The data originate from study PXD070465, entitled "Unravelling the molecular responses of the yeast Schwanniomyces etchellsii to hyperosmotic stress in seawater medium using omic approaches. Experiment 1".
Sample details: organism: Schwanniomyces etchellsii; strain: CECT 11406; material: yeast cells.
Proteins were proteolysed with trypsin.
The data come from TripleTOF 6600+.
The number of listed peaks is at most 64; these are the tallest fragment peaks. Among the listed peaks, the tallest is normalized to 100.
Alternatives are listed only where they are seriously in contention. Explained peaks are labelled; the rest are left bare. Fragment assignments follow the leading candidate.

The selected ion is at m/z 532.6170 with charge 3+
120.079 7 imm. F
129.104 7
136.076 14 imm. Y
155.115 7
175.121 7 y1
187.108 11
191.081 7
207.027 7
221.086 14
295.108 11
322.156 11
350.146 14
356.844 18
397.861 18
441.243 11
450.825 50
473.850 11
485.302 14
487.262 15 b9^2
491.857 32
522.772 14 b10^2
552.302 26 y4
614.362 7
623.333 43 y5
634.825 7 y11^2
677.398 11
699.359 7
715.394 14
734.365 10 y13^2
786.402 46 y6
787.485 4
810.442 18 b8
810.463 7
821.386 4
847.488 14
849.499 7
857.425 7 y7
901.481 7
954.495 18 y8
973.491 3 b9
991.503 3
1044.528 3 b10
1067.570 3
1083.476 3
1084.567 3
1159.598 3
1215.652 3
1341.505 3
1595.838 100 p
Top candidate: KAQGKEPAYAFMVR
Estimated confidence: 99%
Runners-up: none
Modified residues: none; Formula: C72H114N20O19S; Theoretical neutral mass: 1594.8290 Da; Precursor error: +0.1 ppm; Explained intensity: 50%; Cleavages seen: 8 of 13; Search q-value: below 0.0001; Precursor neutral mass: 1594.829 Da; Order taken from the database: A2-Q3, G4-E6, F11-V13